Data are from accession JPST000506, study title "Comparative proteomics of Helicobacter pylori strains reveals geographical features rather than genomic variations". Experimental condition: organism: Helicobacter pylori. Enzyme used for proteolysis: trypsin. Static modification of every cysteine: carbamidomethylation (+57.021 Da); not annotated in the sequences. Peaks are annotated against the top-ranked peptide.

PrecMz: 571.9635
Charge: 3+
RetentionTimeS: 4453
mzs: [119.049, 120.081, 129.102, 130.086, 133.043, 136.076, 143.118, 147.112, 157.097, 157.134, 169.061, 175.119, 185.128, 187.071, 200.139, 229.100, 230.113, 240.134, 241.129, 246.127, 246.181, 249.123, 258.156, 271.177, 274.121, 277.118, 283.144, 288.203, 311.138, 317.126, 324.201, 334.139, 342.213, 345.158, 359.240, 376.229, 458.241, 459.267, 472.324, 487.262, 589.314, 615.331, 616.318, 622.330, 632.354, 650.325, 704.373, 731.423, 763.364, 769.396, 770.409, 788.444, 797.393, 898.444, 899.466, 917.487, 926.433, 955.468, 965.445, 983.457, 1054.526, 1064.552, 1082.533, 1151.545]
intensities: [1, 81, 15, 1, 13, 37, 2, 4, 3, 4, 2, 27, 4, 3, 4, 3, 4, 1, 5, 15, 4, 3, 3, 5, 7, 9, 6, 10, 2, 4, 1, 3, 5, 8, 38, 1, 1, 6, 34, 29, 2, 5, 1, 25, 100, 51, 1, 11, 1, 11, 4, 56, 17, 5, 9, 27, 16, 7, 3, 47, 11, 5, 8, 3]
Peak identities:
  175.119 y1+ +R
  288.203 y2+ +I
  359.240 y3+ +A
  472.324 y4+ +I
  632.354 y5+ +C
  731.423 y6+ +V
  788.444 y7+ +G
  917.487 y8+ +E
  1064.552 y9+ +F
  258.156 b2+ +TR
  487.262 b4+ +TQ
  650.325 b5+ +Y
  797.393 b6+ +F
  926.433 b7+ +E
  983.457 b8+ +G
  1082.533 b9+ +V
  271.177 y2-NH3+
  342.213 y3-NH3+
  615.331 y5-NH3+
  241.129 b2-NH3+
  965.445 b8-H2O+
  459.267 a4+
  622.330 a5+
  769.396 a6+
  898.444 a7+
  955.468 a8+
  1054.526 a9+
  129.102 GV-CO internal
  157.097 GV internal
  157.134 IA-CO internal
  169.061 EG-H2O internal
  185.128 IA internal
  187.071 EG internal
  230.113 TQ internal
  246.127 CI-CO internal
  249.123 FE-CO internal
  274.121 CI internal
  277.118 FE internal
  283.144 YF-CO internal
  311.138 YF internal
  317.126 GVC internal
  334.139 FEG internal
  345.158 CIA internal
  458.241 CIAI internal
  120.081 imm F
  133.043 imm C(cam)
  136.076 imm Y
Top hit: TRTQYFEGVCIAIR 99%
Formula: C75H120N22O22S | Error: +1.1 ppm | Matched intensity: 95% | Protein: Large ribosomal subunit protein bL19 (rplS, P56044) | Location: 40-53 | Measured neutral mass: 1712.869 Da